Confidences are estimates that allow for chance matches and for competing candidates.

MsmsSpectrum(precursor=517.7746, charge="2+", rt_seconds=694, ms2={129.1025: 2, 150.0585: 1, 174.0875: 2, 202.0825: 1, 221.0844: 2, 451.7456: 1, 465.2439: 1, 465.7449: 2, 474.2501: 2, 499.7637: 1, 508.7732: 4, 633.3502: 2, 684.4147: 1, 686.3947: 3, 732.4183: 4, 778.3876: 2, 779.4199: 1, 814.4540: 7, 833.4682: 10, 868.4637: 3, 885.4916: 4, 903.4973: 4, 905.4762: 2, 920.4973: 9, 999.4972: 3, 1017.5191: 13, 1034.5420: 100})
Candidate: NSTVRKQAM
Estimated probability: 99%
Modified residues: none
Elemental formula: C41H75N15O14S
Monoisotopic mass: 1033.5339 Da
Explained intensity: 81%
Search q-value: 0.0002
From protein: Transformation/transcription domain-associated protein (TRRAP, Q9Y4A5)
Position in protein: 1253-1261
Organism: Homo sapiens
Precursor neutral mass: 1033.535 Da
Stretches of unproven order: R5-K6
Peak identities: y1 at 150.0585 | a2 at 174.0875 | b2 at 202.0825 | y8-H2O++ at 451.7456 | p-H2O++ at 508.7732 | y5 at 633.3502 | b6 at 686.3947 | y6 at 732.4183 | b7 at 814.4540 | y7 at 833.4682 | b8-NH3 at 868.4637 | b8 at 885.4916 | y8 at 920.4973 | p at 1034.5420

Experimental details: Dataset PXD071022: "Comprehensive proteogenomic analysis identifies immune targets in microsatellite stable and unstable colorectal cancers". The sample material stems from Homo sapiens. Sample details: material: primary tumor tissue (colon); clinical group: colorectal adenocarcinoma; extract: HLA class I peptides (W6/32 immunoprecipitation). The spectra come from peptides that were not subjected to protease digestion. Acquisition instrument: Orbitrap Ascend.